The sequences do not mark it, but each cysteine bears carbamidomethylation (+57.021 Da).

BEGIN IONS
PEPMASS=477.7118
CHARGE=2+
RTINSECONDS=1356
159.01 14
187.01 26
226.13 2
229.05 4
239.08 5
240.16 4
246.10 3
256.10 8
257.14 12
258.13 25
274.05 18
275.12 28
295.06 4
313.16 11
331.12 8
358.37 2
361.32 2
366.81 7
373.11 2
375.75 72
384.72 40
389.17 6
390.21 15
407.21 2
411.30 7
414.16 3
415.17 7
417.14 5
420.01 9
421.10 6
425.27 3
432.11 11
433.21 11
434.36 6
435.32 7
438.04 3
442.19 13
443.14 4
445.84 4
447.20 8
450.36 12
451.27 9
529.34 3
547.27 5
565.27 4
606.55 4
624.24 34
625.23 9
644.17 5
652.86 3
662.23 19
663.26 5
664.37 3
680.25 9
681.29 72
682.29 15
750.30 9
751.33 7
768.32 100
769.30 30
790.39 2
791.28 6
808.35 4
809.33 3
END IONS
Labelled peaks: 275.12: y2 +QK, 390.21: y3 +D, 239.08: y4(2+) +S, 624.24: y5 +F, 681.29: y6 +G, 768.32: y7 +S, 384.72: y7(2+), 187.01: b2 +DA, 274.05: b3 +S, 331.12: b4 +G, 565.27: b6 +FS, 680.25: b7 +D, 808.35: b8 +Q, 257.14: y2-H2O, 258.13: y2-NH3, 373.11: y3-NH3, 750.30: y7-H2O, 375.75: y7-H2O(2+), 256.10: b3-H2O, 547.27: b6-H2O, 662.23: b7-H2O, 791.28: b8-NH3, 159.01: a2, 246.10: a3, 625.23: y5 iso1, 682.29: y6 iso1, 769.30: y7 iso1
Sequence: DASGFSDQK, probability 0.99
Modified residues: none | Theoretical neutral mass: 953.4090 Da | Precursor mass error: +0.0 ppm | Intensity explained: 74% | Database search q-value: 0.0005 | Taxon: Mesomycoplasma hyopneumoniae

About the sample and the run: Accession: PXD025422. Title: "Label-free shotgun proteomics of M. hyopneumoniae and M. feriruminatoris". Species in the dataset: Mesomycoplasma hyopneumoniae 232 and Mycoplasma feriruminatoris. Recorded for this sample: strain: 232; material: cells; medium: Hayflick medium without glucose with 0.5% sodium pyruvate; time: 48 h growth. Protein digestion was performed with trypsin. Spectra were acquired by CID fragmentation; the instrument was LTQ Orbitrap Velos. Expect fragment mass errors of up to 0.5 m/z.